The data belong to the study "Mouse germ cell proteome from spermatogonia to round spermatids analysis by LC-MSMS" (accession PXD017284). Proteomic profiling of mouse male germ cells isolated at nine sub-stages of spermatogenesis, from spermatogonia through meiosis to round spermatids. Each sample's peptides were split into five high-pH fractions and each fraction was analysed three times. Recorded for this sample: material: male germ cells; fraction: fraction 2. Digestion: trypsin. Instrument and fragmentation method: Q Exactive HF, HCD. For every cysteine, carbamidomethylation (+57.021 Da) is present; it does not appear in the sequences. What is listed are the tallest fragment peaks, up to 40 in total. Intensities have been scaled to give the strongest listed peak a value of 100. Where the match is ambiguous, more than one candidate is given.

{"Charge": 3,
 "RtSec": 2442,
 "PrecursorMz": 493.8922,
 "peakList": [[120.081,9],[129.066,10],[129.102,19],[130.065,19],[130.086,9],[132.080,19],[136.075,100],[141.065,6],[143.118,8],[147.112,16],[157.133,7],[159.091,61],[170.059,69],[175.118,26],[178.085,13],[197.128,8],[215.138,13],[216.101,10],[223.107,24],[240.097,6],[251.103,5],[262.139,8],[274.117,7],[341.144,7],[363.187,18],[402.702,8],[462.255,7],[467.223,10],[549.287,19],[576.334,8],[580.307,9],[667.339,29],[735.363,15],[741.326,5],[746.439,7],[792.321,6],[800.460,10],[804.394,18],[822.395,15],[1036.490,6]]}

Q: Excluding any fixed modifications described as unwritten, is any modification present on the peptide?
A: No, none.

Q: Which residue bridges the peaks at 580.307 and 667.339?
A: The distance between the peaks is 87.032, which fits the residue mass of serine (S), 87.032.

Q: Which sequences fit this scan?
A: WEQTMHSIYER
Posterior probability: 99%
Could also be: none

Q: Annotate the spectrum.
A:
- immonium Y, 136.075
- immonium W, 159.091
- y5, 667.339
- y1, 175.118
- y6, 804.394
- y3, 467.223
- y4, 580.307
- y6²⁺, 402.702
- y8, 1036.490